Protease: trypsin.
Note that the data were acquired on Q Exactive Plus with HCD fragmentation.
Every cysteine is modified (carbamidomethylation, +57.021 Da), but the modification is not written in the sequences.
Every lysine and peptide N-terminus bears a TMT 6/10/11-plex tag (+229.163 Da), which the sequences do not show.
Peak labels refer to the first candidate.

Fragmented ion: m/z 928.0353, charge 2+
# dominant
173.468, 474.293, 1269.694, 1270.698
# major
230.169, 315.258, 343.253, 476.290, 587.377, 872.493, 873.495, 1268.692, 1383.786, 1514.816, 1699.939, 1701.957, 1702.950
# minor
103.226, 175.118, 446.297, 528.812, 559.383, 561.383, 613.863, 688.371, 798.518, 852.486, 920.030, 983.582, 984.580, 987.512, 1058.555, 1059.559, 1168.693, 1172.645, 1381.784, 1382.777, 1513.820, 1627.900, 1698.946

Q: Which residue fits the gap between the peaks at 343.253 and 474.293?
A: The separation is 131.040, consistent with methionine (M) at residue mass 131.040.

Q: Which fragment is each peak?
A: 175.118 -> y1 +R; 688.371 -> y8; 872.493 -> y10 +AL; 987.512 -> y11 +D; 1058.555 -> y12 +A; 1268.692 -> y14 +PL; 1381.784 -> y15 +L; 343.253 -> b1 +I; 474.293 -> b2 +M; 587.377 -> b3 +L; 983.582 -> b7; 315.258 -> a1; 446.297 -> a2; 559.383 -> a3; 230.169 -> intact tag

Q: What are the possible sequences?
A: IMLPLADALGAAVGASR, probability 99%

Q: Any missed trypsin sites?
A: None.

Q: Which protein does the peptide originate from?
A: Probable electron transfer flavoprotein subunit alpha (CTHT_0034170, G0S648, Chaetomium thermophilum), residues 251 to 267.

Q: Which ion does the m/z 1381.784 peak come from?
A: Ion: y15. m/z: 1381.784. Corresponds to the last 15 residues (LPLADALGAAVGASR), charge 1+.